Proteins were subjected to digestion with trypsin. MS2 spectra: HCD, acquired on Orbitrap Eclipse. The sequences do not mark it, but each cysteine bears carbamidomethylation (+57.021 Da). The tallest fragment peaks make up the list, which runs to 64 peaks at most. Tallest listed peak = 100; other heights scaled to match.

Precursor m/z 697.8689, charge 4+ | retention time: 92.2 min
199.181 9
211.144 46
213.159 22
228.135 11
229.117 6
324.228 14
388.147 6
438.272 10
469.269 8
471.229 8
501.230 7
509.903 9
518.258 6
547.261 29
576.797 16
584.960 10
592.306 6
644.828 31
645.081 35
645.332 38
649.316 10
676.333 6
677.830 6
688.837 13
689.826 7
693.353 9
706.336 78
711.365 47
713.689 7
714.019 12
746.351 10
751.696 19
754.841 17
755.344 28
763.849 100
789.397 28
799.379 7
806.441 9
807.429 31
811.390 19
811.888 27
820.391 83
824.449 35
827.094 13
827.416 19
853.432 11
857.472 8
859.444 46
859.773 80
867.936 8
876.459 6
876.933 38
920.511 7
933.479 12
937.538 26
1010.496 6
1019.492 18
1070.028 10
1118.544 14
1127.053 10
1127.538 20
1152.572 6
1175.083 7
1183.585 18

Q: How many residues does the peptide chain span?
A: Number of residues: 25.

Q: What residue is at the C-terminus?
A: R (arginine).

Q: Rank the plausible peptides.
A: LVPLLNTGDIIIDGGNSEYRDTTRR (near certain, 99%)

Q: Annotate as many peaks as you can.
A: y(13)^2 (763.849), y(14)^2 (820.391), y(23)^3 13C (859.773), y(12)^2 (706.336), y(23)^3 (859.444), internal PL (211.144), y(15)^2 (876.933), y(14)^3 (547.261), y(21)^3 (789.397), y(13)-17^2 (755.344), y(14)-17^2 (811.888), b(2) (213.159), y(20)^3 (751.696), y(14)-18^2 (811.390), y(9) (1183.585), y(18)^2 (1019.492), y(13)-18^2 (754.841), y(20)-17^2 (1118.544), internal PLL (324.228), y(22)^3 (827.094), y(19)^3 13C (714.019), y(16)^2 (933.479), internal LN (228.135), y(10)^2 (649.316), y(15)^3 (584.960), y(19)^2 (1070.028), internal PLLN (438.272), y(20)^2 (1127.053), y(12)^3 (471.229), y(15)-18^2 (867.936), y(19)^3 (713.689), y(21)-17^2 (1175.083), y(18)-18^2 (1010.496), internal DI (229.117), y(11)^2 (677.830), internal NTGD (388.147), y(9)^2 (592.306)

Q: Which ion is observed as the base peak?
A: It is y(13)^2 at m/z 763.849: the last 13 residues (DGGNSEYRDTTRR), charge 2+.

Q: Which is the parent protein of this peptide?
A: 6-phosphogluconate dehydrogenase, decarboxylating (Pgd, A0A8C2LHM0), residues 88 to 112; number of other genes with the same peptide: 1.

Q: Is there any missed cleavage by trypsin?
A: The number of missed sites is 2: after R20 and R24.